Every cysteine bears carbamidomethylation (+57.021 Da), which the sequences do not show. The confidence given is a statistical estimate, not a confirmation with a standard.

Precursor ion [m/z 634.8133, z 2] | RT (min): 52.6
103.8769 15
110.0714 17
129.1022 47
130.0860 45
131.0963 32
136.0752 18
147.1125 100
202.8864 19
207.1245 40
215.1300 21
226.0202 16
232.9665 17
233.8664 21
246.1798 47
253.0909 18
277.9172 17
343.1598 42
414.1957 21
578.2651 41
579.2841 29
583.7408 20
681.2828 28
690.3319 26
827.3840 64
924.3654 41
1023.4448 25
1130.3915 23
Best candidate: LDNVHDDDVVK
Match probability: 99%
Next best: none in contention
Modified residues: none
Precursor mass error: +6.0 ppm
Intensity explained: 66%
Species: Physcomitrium patens
Stretches of unproven order: D2-N3
Fragment annotation: y1 = 147.1125 | y2 = 246.1798 | y6 = 690.3319 | y7 = 827.3840 | y7++ = 414.1957 | y10++ = 578.2651 | b3 = 343.1598 | b5 = 579.2841 | b8 = 924.3654 | b9 = 1023.4448 | y1-H2O = 129.1022 | y1-NH3 = 130.0860 | int(HD) = 253.0909 | imm(H) = 110.0714

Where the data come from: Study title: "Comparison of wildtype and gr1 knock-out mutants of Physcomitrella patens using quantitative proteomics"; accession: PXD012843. Biological source: Physcomitrium patens. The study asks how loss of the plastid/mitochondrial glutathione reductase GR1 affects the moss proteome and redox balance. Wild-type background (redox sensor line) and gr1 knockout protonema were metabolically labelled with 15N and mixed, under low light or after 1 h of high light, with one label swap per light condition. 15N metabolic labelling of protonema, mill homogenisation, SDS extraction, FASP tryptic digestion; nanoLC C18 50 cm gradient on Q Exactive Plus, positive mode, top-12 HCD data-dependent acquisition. Conditions of this sample: material: protonema; treatment: low light; mixed genotypes: wild type background (plastid roGFP2 sensor line) and gr1 knockout. Digestion was done with trypsin. Peptide fragmentation: HCD.